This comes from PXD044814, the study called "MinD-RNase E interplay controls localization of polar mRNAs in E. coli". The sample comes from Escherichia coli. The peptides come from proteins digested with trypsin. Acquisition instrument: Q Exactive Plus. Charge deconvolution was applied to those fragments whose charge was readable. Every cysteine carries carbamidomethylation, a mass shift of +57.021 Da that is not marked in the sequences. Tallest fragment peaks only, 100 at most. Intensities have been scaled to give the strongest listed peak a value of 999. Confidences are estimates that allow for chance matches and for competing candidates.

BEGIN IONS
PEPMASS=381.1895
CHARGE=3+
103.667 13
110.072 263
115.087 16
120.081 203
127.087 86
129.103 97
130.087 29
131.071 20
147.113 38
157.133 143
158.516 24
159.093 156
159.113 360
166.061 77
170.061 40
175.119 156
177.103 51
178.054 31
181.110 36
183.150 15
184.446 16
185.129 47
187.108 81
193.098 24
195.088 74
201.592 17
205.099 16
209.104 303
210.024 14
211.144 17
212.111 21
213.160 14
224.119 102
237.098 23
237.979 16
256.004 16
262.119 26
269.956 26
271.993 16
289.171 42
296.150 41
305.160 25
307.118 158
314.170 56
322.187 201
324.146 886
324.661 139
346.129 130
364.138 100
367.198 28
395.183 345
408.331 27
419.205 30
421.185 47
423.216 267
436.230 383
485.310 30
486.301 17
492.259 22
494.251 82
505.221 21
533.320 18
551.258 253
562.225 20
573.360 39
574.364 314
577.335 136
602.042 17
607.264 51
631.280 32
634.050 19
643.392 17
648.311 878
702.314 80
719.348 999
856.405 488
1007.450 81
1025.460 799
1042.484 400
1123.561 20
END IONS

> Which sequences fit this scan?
{"VWHAPDNFR": "99%"}

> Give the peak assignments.
y6: 719.35
internal WH: 324.15
y5: 648.31
y8-NH3: 1025.46
y7: 856.41
y8: 1042.48
y3: 436.23
internal WHA: 395.18
internal HA: 209.10
b3: 423.22
imm. H: 110.07
y4: 551.26
imm. F: 120.08
y2: 322.19
imm. W: 159.09
y1: 175.12
y5²⁺: 324.66
b4: 494.25
y6-NH3: 702.31
internal HAPD: 421.19
internal WH-CO: 296.15
internal HA-CO: 181.11
y5-NH3: 631.28
y3-NH3: 419.21
internal NF: 262.12
y2-NH3: 305.16
b3²⁺: 212.11